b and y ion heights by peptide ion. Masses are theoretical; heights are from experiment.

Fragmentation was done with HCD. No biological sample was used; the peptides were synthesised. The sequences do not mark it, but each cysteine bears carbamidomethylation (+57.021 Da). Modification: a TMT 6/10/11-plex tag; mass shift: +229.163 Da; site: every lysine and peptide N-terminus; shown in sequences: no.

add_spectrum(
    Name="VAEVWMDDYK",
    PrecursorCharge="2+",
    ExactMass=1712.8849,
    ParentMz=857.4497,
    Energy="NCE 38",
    peak_list=[
    (329.239,0.590,"b1+"),
    (376.276,0.400,"y1+"),
    (400.276,0.380,"b2+"),
    (529.318,1.000,"b3+"),
    (539.339,0.810,"y2+"),
    (628.387,0.470,"b4+"),
    (654.366,0.290,"y3+"),
    (769.393,0.140,"y4+"),
    (814.466,0.150,"b5+"),
    (900.433,0.130,"y5+"),
    (945.507,0.050,"b6+"),
    (1060.533,0.080,"b7+"),
    (1086.513,0.150,"y6+"),
    (1175.560,0.100,"b8+"),
    (1185.581,0.050,"y7+"),
    (1314.624,0.020,"y8+"),
    (1338.624,0.010,"b9+"),
    (1385.661,0.050,"y9+")
]
)

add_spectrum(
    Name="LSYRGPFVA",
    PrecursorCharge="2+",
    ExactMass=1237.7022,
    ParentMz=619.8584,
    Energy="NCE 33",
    peak_list=[
    (189.123,0.150,"y2+"),
    (343.254,0.300,"b1+"),
    (375.229,0.280,"b4++"),
    (403.740,0.170,"b5++"),
    (430.286,0.080,"b2+"),
    (433.245,0.030,"y4+"),
    (452.266,0.030,"b6++"),
    (490.266,0.040,"y5+"),
    (525.800,0.370,"b7++"),
    (575.335,1.000,"b8++"),
    (593.350,0.070,"b3+"),
    (646.367,0.030,"y6+"),
    (749.451,0.080,"b4+"),
    (806.472,0.010,"b5+"),
    (809.430,0.040,"y7+"),
    (896.462,0.230,"y8+"),
    (1050.593,0.030,"b7+")
]
)

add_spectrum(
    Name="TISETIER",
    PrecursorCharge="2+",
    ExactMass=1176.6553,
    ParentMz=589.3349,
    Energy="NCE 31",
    peak_list=[
    (175.119,1.000,"y1+"),
    (304.162,0.020,"y2+"),
    (331.218,0.210,"b1+"),
    (417.246,0.020,"y3+"),
    (444.302,0.130,"b2+"),
    (518.293,0.220,"y4+"),
    (531.334,0.080,"b3+"),
    (647.336,0.030,"y5+"),
    (660.377,0.280,"b4+"),
    (734.368,0.200,"y6+"),
    (761.424,0.470,"b5+"),
    (847.452,0.270,"y7+"),
    (874.508,0.300,"b6+"),
    (1003.551,0.700,"b7+")
]
)

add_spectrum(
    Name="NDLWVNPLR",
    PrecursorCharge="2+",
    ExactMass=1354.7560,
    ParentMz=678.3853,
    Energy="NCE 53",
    peak_list=[
    (175.119,0.340,"y1+"),
    (288.203,0.020,"y2+"),
    (344.213,0.130,"b1+"),
    (385.256,0.090,"y3+"),
    (459.240,1.000,"b2+"),
    (499.299,0.020,"y4+"),
    (572.324,0.370,"b3+"),
    (598.367,0.010,"y5+"),
    (758.403,0.130,"b4+"),
    (784.446,0.010,"y6+"),
    (857.472,0.020,"b5+"),
    (897.531,0.020,"y7+")
]
)

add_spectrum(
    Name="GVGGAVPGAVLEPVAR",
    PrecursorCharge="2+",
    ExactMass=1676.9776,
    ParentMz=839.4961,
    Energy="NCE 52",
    peak_list=[
    (175.119,0.650,"y1+"),
    (246.156,0.130,"y2+"),
    (287.192,0.720,"b1+"),
    (345.224,0.020,"y3+"),
    (386.260,0.230,"b2+"),
    (442.277,0.420,"y4+"),
    (443.282,0.400,"b3+"),
    (500.303,0.910,"b4+"),
    (571.340,1.000,"b5+"),
    (670.409,0.460,"b6+"),
    (684.404,0.020,"y6+"),
    (824.483,0.090,"b8+"),
    (895.520,0.050,"b9+"),
    (1008.584,0.020,"y10+")
]
)